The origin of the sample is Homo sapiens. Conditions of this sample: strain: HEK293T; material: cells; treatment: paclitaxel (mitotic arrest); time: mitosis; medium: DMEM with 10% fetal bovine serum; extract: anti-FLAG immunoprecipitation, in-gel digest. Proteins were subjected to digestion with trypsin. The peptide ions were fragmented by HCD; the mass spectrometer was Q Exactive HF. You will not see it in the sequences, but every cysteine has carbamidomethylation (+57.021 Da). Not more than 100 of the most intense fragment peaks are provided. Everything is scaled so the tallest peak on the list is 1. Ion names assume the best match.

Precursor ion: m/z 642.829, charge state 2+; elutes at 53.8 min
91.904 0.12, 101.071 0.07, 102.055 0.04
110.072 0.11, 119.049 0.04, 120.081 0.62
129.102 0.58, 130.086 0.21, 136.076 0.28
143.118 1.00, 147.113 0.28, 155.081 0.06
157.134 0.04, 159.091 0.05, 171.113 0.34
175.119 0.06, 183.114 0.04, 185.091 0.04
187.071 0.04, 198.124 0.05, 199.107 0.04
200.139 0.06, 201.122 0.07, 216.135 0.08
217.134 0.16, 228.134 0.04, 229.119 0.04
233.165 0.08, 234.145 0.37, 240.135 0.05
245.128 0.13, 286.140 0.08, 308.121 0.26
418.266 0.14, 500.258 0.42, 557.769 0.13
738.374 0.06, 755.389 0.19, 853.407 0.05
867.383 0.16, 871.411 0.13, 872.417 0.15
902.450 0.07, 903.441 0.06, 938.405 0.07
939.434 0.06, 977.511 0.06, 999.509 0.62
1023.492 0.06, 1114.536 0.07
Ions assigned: y1 +K (147.113) | y2 +S (234.145) | y4 +AL (418.266) | y7 +SLD(+21.98) (755.389) | y8 +F (902.450) | y9 +P (999.509) | y9 2+ (500.258) | y10 +D (1114.536) | y10 2+ (557.769) | b2 +GI (171.113) | b3 +D (286.140) | b8 (867.383) | y1-H2O (129.102) | y1-NH3 (130.086) | y2-H2O (216.135) | y7-NH3 (738.374) | a2 (143.118) | internal SL-H2O (183.114) | internal SL (201.122) | internal PF-CO (217.134) | internal ID (229.119) | internal PF (245.128) | imm. F (120.081)
Proposed sequence: GIDPFSLDALSK and a sodium ion in place of a proton (+21.982 Da), position not fixed by the fragments
Match confidence: 90%
Protein: T-complex protein 1 subunit zeta (CCT6A, P40227)
Measured neutral mass: 1283.643 Da